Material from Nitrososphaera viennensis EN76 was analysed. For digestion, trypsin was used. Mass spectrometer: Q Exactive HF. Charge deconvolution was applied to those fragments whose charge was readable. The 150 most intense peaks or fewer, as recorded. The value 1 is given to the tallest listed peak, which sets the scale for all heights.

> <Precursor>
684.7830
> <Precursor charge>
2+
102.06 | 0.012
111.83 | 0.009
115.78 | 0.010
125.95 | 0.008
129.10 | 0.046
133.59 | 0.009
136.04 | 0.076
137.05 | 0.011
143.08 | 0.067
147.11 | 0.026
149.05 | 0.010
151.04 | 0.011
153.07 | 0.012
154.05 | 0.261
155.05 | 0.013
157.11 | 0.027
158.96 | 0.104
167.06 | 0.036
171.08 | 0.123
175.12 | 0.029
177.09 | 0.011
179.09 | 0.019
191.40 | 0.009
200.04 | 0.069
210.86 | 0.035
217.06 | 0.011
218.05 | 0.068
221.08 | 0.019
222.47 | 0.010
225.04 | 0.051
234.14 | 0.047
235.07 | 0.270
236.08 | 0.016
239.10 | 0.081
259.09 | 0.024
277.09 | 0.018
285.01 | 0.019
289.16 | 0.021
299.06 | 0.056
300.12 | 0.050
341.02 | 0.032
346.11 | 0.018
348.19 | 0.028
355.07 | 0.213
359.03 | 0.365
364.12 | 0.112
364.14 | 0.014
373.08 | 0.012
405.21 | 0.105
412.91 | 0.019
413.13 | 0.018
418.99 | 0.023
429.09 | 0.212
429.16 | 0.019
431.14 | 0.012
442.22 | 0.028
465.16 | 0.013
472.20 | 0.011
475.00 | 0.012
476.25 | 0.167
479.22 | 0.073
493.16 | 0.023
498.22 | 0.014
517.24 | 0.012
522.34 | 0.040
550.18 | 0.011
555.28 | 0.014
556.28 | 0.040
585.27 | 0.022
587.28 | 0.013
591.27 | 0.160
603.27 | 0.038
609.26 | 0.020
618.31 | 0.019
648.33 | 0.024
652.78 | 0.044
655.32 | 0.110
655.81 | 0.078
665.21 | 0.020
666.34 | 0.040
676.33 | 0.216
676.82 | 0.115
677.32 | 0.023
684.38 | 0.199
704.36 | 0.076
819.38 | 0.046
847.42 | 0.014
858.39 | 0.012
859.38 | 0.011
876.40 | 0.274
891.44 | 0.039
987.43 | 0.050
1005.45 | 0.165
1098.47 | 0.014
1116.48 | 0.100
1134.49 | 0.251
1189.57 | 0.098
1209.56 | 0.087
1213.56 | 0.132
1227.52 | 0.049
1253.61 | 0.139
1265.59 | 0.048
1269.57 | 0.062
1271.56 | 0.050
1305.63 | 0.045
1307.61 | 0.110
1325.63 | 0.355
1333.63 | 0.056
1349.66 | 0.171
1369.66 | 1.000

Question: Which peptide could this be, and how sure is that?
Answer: SM[Oxidation]EEGDIDAGNSK
Match confidence: high

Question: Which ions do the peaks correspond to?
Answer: 147.11 -> y1, 234.14 -> y2, 348.19 -> y3, 405.21 -> y4, 476.25 -> y5, 591.27 -> y6, 704.36 -> y7, 819.38 -> y8, 876.40 -> y9, 1005.45 -> y10, 1134.49 -> y11, 235.07 -> b2, 364.12 -> b3, 493.16 -> b4, 550.18 -> b5, 665.21 -> b6, 129.10 -> y1-H2O, 858.39 -> y9-H2O, 859.38 -> y9-NH3, 987.43 -> y10-H2O, 1116.48 -> y11-H2O, 171.08 -> b2-CH4SO, 217.06 -> b2-H2O, 300.12 -> b3-CH4SO, 346.11 -> b3-H2O, 429.16 -> b4-CH4SO, 465.16 -> a4, 652.78 -> precursor-CH4SO^2+, 431.14 -> internal-EEGD, 102.06 -> imm E, 236.08 -> b2 isotope

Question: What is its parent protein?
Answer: 4-hydroxybutyryl-CoA dehydratase (NVIE_017160, A0A060HL93), residues 238 to 250.

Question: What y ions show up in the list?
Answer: y1, y2, y3, y4, y5, y6, y7, y8, y9, y10 and y11.

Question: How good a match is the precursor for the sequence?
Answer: With a calculated m/z of 684.7828, the error comes to +0.3 ppm.

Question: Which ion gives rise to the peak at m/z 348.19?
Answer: Peak at m/z 348.19, assigned y3: the last 3 residues (NSK), charge 1+.